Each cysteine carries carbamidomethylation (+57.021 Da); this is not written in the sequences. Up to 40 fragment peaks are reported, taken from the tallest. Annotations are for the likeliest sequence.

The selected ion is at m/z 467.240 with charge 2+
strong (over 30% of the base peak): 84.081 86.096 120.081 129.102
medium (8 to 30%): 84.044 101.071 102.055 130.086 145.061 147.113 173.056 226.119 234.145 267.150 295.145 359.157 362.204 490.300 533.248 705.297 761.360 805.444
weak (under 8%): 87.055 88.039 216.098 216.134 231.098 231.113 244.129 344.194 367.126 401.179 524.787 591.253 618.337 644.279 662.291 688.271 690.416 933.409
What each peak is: nothing assigned
Match: none found
Neutral mass: 932.465 Da

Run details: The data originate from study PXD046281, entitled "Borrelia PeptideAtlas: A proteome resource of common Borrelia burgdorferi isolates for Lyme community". The sample under study is from Borreliella burgdorferi. The sample: run type: fraction series; strain: B31-5A4; extract: total proteome, high pH reversed-phase fractionation; fraction: fraction 10.